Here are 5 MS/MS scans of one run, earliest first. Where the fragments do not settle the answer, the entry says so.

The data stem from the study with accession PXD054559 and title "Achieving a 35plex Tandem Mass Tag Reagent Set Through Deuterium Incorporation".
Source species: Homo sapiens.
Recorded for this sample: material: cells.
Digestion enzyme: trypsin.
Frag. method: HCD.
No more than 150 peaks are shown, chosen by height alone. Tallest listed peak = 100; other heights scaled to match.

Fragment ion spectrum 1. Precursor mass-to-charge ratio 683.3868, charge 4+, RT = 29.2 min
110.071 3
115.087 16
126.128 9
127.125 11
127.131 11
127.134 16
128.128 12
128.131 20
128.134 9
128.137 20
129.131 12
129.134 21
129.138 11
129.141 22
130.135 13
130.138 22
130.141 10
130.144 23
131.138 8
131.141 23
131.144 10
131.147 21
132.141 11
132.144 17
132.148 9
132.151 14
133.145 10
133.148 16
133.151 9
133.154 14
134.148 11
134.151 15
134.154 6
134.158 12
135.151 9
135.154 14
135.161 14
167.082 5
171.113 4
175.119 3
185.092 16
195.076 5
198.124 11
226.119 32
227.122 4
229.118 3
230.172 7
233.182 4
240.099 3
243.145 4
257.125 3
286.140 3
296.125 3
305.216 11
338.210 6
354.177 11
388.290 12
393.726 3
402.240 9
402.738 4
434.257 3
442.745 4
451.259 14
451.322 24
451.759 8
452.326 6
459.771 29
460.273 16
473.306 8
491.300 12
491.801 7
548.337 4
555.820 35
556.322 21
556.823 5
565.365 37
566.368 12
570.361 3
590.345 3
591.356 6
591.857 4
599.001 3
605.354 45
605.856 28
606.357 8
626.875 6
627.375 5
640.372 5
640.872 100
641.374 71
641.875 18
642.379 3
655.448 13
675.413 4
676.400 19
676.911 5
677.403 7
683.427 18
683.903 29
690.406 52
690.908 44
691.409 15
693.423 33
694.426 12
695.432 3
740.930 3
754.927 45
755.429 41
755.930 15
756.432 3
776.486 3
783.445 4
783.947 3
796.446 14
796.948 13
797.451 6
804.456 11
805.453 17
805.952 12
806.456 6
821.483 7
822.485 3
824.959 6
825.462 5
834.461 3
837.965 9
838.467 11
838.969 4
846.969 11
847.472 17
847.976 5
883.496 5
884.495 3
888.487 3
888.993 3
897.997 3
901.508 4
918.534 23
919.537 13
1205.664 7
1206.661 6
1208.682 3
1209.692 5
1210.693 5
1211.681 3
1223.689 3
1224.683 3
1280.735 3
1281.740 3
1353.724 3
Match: (+304.21)-EK(+304.21)DEVAVETTTPQQNK(+304.21) selected as M+1 (99%)
Modifications: a TMTpro tag on the N-terminus, a TMTpro tag on K2 and a TMTpro tag on K16
Precursor neutral mass: 2729.518 Da (M+1 peak)
Fragment matches:
451.322  y1
565.365  y2
693.423  y3
821.483  y4
918.534  y5
459.771  y5++
434.257  b1
491.300  b3++
555.820  b4++
1209.692  b5
605.354  b5++
1280.735  b6
640.872  b6++
690.406  b7++
754.927  b8++
805.453  b9++
548.337  y2-NH3
675.413  y3-H2O
676.400  y3-NH3
804.456  y4-NH3
901.508  y5-NH3
451.259  y5-NH3++
796.446  b9-H2O++
846.969  b10-H2O++
171.113  internal-VA
198.124  internal-PQ-CO
226.119  internal-PQ
229.118  internal-EV
257.125  internal-QQ
354.177  internal-PQQ
305.216  tag ion
126.128  reporter
127.125  reporter
127.131  reporter
127.134  reporter
128.128  reporter
128.131  reporter
128.134  reporter
128.137  reporter
129.131  reporter
129.134  reporter
129.138  reporter
129.141  reporter
130.135  reporter
130.138  reporter
130.141  reporter
130.144  reporter
131.138  reporter
131.141  reporter
131.144  reporter
131.147  reporter
132.141  reporter
132.144  reporter
132.148  reporter
132.151  reporter
133.145  reporter
133.148  reporter
133.151  reporter
133.154  reporter
134.148  reporter
134.151  reporter
134.154  reporter
134.158  reporter
135.151  reporter
135.154  reporter
135.161  reporter
227.122  internal-PQ isotope
451.759  y5-NH3++ isotope
452.326  y1 isotope
460.273  y5++ isotope
491.801  b3++ isotope
556.322  b4++ isotope
556.823  b4++ 2nd isotope
566.368  y2 isotope
605.856  b5++ isotope
606.357  b5++ 2nd isotope
641.374  b6++ isotope
641.875  b6++ 2nd isotope
642.379  b6++ 3rd isotope
677.403  y3-NH3 isotope
690.908  b7++ isotope
691.409  b7++ 2nd isotope
694.426  y3 isotope
695.432  y3 2nd isotope
755.429  b8++ isotope
755.930  b8++ 2nd isotope
756.432  b8++ 3rd isotope
796.948  b9-H2O++ isotope
797.451  b9-H2O++ 2nd isotope
805.952  b9++ isotope
806.456  b9++ 2nd isotope
822.485  y4 isotope
847.472  b10-H2O++ isotope
847.976  b10-H2O++ 2nd isotope
919.537  y5 isotope
1210.693  b5 isotope
1281.740  b6 isotope

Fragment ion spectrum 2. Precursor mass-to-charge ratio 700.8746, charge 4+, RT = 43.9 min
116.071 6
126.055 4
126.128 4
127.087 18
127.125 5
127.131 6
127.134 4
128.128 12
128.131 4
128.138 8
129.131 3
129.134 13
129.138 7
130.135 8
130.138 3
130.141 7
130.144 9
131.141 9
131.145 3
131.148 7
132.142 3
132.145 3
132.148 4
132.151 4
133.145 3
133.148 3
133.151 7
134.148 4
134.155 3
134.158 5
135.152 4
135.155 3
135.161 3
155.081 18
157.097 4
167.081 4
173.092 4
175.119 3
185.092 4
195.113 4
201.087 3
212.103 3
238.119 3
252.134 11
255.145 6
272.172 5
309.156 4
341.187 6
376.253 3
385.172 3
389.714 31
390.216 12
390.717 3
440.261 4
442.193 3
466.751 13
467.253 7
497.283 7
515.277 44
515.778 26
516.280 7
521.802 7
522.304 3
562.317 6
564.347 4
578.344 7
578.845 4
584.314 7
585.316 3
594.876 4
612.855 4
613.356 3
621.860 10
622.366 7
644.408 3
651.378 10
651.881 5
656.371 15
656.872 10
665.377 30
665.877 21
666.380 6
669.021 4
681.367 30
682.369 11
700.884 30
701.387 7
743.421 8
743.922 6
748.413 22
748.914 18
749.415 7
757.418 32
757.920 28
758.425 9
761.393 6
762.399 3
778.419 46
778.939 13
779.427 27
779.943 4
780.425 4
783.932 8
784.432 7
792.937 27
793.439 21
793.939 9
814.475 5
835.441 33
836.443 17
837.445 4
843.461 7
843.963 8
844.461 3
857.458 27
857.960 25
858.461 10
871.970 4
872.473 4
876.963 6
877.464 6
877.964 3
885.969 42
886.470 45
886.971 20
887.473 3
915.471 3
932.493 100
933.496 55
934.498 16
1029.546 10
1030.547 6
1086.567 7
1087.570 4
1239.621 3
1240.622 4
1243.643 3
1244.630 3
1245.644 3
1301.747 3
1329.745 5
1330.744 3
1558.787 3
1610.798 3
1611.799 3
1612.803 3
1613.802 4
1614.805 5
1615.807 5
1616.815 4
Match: (+304.21)-AADRLPNLSSPSAEGPPGPPSGPAPR selected as M+1 (99%)
Modifications: a TMTpro tag on the N-terminus
Precursor neutral mass: 2799.469 Da (M+1 peak)
Fragment matches:
175.119  y1
272.172  y2
440.261  y4
497.283  y5
584.314  y6
681.367  y7
341.187  y7++
778.419  y8
389.714  y8++
835.441  y9
932.493  y10
466.751  y10++
1029.546  y11
515.277  y11++
1086.567  y12
376.253  b1
562.317  b3
521.802  b7++
578.344  b8++
621.860  b9++
1329.745  b10
665.377  b10++
757.418  b12++
792.937  b13++
857.458  b14++
885.969  b15++
255.145  y2-NH3
761.393  y8-NH3
915.471  y10-NH3
814.475  b5-NH3
612.855  b9-H2O++
656.371  b10-H2O++
748.413  b12-H2O++
783.932  b13-H2O++
876.963  b15-H2O++
1301.747  a10
127.087  internal-GP-CO
155.081  internal-GP
157.097  internal-SP-CO
167.081  internal-SP-H2O
173.092  internal-AE-CO
185.092  internal-SP
195.113  internal-PP
201.087  internal-AE
212.103  internal-PN
252.134  internal-GPP
309.156  internal-GPPG
385.172  internal-PSAE
442.193  internal-PSAEG
126.128  reporter
127.125  reporter
127.131  reporter
127.134  reporter
128.128  reporter
128.131  reporter
128.138  reporter
129.131  reporter
129.134  reporter
129.138  reporter
130.135  reporter
130.138  reporter
130.141  reporter
130.144  reporter
131.141  reporter
131.145  reporter
131.148  reporter
132.142  reporter
132.145  reporter
132.148  reporter
132.151  reporter
133.145  reporter
133.148  reporter
133.151  reporter
134.148  reporter
134.155  reporter
134.158  reporter
135.152  reporter
135.155  reporter
135.161  reporter
390.216  y8++ isotope
390.717  y8++ 2nd isotope
467.253  y10++ isotope
515.778  y11++ isotope
516.280  y11++ 2nd isotope
522.304  b7++ isotope
578.845  b8++ isotope
585.316  y6 isotope
613.356  b9-H2O++ isotope
622.366  b9++ isotope
656.872  b10-H2O++ isotope
665.877  b10++ isotope
666.380  b10++ 2nd isotope
682.369  y7 isotope
748.914  b12-H2O++ isotope
749.415  b12-H2O++ 2nd isotope
757.920  b12++ isotope
758.425  b12++ 2nd isotope
762.399  y8-NH3 isotope
779.427  y8 isotope
780.425  y8 2nd isotope
784.432  b13-H2O++ isotope
793.439  b13++ isotope
793.939  b13++ 2nd isotope
836.443  y9 isotope
837.445  y9 2nd isotope
857.960  b14++ isotope
858.461  b14++ 2nd isotope
877.464  b15-H2O++ isotope
877.964  b15-H2O++ 2nd isotope
886.470  b15++ isotope
886.971  b15++ 2nd isotope
887.473  b15++ 3rd isotope
933.496  y10 isotope
934.498  y10 2nd isotope
1030.547  y11 isotope
1087.570  y12 isotope
1330.744  b10 isotope

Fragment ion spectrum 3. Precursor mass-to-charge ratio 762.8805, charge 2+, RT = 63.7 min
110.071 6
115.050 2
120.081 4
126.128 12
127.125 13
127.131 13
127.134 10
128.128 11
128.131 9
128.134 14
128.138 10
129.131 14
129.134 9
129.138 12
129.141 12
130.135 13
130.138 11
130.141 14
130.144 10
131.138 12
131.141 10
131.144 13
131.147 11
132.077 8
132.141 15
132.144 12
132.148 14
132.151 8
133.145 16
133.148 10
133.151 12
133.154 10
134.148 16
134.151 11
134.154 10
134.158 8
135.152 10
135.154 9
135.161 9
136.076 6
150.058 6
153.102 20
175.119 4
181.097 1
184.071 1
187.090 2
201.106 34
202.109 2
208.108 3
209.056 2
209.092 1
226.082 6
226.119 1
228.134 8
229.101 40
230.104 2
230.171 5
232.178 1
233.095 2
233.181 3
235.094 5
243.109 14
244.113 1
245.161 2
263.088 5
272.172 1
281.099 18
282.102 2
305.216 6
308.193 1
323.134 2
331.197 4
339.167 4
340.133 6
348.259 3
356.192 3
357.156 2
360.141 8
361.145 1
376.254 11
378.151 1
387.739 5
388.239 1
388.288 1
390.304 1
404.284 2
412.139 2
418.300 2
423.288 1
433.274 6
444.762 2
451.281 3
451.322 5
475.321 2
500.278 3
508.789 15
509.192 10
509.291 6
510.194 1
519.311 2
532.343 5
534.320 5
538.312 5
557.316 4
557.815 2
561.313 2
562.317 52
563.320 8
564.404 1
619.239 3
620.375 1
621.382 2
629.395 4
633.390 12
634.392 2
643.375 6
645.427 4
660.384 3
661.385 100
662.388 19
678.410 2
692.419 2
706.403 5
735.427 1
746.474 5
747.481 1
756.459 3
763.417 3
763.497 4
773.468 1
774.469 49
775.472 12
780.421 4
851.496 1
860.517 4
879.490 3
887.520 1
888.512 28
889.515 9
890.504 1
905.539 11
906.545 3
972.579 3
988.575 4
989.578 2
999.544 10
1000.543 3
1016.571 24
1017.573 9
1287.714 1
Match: (+304.21)-AGEVINQPMMM (99%)
Modifications: a TMTpro tag on the N-terminus
Precursor neutral mass: 1523.746 Da
Fragment matches:
150.058  y1
281.099  y2
412.139  y3
509.192  y4
376.254  b1
433.274  b2
562.317  b3
661.385  b4
774.469  b5
888.512  b6
1016.571  b7
263.088  y2-H2O
643.375  b4-H2O
756.459  b5-H2O
999.544  b7-NH3
348.259  a1
534.320  a3
633.390  a4
746.474  a5
860.517  a6
988.575  a7
201.106  internal-PM-CO
226.119  internal-QP
228.134  internal-IN
229.101  internal-PM
243.109  internal-NQ
356.192  internal-INQ
360.141  internal-PMM
305.216  tag ion
126.128  reporter
127.125  reporter
127.131  reporter
127.134  reporter
128.128  reporter
128.131  reporter
128.134  reporter
128.138  reporter
129.131  reporter
129.134  reporter
129.138  reporter
129.141  reporter
130.135  reporter
130.138  reporter
130.141  reporter
130.144  reporter
131.138  reporter
131.141  reporter
131.144  reporter
131.147  reporter
132.141  reporter
132.144  reporter
132.148  reporter
132.151  reporter
133.145  reporter
133.148  reporter
133.151  reporter
133.154  reporter
134.148  reporter
134.151  reporter
134.154  reporter
134.158  reporter
135.152  reporter
135.154  reporter
135.161  reporter
202.109  internal-PM-CO isotope
230.104  internal-PM isotope
244.113  internal-NQ isotope
282.102  y2 isotope
361.145  internal-PMM isotope
510.194  y4 isotope
563.320  b3 isotope
634.392  a4 isotope
662.388  b4 isotope
747.481  a5 isotope
775.472  b5 isotope
889.515  b6 isotope
989.578  a7 isotope
1000.543  b7-NH3 isotope
1017.573  b7 isotope

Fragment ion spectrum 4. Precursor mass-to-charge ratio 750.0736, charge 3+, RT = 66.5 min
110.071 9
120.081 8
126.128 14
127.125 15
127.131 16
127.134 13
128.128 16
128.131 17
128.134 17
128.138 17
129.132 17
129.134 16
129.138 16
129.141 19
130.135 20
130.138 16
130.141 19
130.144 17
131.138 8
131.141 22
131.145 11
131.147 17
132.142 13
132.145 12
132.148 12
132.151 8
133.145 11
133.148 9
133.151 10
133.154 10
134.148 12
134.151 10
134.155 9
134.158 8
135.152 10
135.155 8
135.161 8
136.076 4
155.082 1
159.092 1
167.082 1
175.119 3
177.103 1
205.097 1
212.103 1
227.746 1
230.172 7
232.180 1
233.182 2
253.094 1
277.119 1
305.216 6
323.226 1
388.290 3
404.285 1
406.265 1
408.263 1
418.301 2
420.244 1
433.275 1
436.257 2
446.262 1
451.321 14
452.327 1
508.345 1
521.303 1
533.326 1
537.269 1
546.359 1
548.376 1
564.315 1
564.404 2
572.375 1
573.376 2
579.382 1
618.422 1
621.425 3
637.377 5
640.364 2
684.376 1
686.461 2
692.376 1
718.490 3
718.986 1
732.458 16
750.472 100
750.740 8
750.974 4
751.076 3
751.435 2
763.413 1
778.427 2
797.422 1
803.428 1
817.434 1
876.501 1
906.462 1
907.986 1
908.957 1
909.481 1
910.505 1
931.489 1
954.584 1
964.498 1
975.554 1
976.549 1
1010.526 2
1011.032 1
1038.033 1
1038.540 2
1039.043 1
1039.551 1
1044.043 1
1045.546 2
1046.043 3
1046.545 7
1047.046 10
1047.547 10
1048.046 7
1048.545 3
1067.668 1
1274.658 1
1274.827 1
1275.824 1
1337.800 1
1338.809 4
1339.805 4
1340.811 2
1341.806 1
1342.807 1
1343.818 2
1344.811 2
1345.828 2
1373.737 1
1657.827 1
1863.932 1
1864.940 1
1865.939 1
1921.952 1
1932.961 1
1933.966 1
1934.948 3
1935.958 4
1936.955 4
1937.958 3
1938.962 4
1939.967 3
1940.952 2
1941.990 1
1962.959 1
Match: (+304.21)-MQQALVQLQAAC(+57.02)EK(+304.21) with a sodium ion in place of a proton (+21.982 Da); the site is not settled (40%)
Precursor neutral mass: 2247.199 Da
Fragment matches:
451.321  y1
436.257  b1
564.315  b2
692.376  b3
763.413  b4
876.501  b5
408.263  a1
305.216  tag ion
126.128  reporter
127.125  reporter
127.131  reporter
127.134  reporter
128.128  reporter
128.131  reporter
128.134  reporter
128.138  reporter
129.132  reporter
129.134  reporter
129.138  reporter
129.141  reporter
130.135  reporter
130.138  reporter
130.141  reporter
130.144  reporter
131.138  reporter
131.141  reporter
131.145  reporter
131.147  reporter
132.142  reporter
132.145  reporter
132.148  reporter
132.151  reporter
133.145  reporter
133.148  reporter
133.151  reporter
133.154  reporter
134.148  reporter
134.151  reporter
134.155  reporter
134.158  reporter
135.152  reporter
135.155  reporter
135.161  reporter
452.327  y1 isotope

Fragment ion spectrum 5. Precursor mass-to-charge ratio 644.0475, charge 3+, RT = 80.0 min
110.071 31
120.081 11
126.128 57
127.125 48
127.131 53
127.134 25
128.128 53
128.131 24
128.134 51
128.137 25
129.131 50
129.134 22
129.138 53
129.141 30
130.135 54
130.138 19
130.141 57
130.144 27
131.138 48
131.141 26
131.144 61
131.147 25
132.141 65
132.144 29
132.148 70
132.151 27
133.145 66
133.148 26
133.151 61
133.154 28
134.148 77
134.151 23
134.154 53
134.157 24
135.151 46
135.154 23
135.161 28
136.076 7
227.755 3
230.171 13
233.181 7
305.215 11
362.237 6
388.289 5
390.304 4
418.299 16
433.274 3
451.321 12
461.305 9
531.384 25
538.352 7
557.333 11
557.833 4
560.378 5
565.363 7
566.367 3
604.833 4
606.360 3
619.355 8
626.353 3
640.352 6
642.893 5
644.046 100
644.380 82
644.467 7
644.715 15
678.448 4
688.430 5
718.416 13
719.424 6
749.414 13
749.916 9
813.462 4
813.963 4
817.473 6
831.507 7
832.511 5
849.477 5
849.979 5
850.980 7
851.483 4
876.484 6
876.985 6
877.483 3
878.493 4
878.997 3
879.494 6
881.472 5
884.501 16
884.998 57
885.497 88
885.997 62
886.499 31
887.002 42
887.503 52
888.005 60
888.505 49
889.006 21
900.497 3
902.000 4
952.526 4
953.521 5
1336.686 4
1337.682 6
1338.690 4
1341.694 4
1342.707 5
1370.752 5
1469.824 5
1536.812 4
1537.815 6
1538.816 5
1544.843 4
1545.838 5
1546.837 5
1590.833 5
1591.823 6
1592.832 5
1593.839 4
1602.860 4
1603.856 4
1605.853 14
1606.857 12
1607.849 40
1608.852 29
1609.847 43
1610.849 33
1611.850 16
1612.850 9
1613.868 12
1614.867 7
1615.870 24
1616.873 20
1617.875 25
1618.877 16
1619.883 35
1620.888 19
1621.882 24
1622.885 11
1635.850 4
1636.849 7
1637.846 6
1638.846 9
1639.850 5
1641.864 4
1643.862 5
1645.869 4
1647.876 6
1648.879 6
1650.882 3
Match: no peptide assigned
Precursor neutral mass: 1929.121 Da